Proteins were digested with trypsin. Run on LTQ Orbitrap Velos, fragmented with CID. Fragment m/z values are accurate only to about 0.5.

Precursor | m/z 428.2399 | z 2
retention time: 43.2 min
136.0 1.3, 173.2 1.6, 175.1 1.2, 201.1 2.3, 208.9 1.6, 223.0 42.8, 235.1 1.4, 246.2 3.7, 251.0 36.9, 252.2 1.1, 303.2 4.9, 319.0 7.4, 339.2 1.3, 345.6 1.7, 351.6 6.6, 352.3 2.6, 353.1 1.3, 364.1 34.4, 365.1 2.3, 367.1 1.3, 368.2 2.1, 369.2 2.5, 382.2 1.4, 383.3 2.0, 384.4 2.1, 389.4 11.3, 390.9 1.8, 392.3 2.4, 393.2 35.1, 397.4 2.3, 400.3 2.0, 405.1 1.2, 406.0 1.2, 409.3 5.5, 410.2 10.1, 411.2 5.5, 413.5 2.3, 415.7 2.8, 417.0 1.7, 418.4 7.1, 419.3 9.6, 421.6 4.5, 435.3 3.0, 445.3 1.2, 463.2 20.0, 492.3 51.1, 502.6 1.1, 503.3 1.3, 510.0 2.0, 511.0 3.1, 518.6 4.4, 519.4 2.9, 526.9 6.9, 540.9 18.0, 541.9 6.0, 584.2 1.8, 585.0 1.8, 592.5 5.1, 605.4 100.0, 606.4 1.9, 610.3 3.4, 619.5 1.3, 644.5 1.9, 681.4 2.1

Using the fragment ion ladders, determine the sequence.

The precursor appears at m/z 428.2399 with charge 2+; its neutral mass is 854.465 Da.

The y ladder begins at 19.018 (water plus a proton) and is read from the C-terminus:
y2 246.2: +227.2 = a gap that fits A + R, or K/Q + V, or L/I + N (order open)
y3 393.2: +147.0 = F
y4 492.3: +99.1 = V
y5 605.4: +113.1 = L/I
Remaining mass between the last y ion and MH+: 250.1 = a gap that fits C + F, or C + M(+15.99), or H + L/I, or S + Y (order open)

The b series is read from the N-terminus and starts from a proton (1.007):
b2 251.0: +250.0 = a gap that fits C + F, or C + M(+15.99), or H + L/I, or S + Y (order open)
b3 364.1: +113.1 = L/I
b4 463.2: +99.1 = V
b5 610.3: +147.1 = F
b6 681.4: +71.1 = A
End of the b ladder to MH+ - H2O: 156.1 = R

Reading, N- to C-terminus: [250.0 Da]LVFAR (unresolved stretches are given as masses). Mass does not tell L from I, so L stands for either.

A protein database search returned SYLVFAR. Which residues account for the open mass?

250.0: SY, 250.095 by calculation
The whole peptide comes to 854.465 Da, against 854.465 measured.

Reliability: 0.99
Marked peaks:
223.0: a2
246.2: y2
251.0: b2
303.2: y5++
364.1: b3
365.1: b3 M+1
393.2: y3
419.3: prec-H2O++
435.3: a4
463.2: b4
492.3: y4
605.4: y5
606.4: y5 M+1
610.3: b5
681.4: b6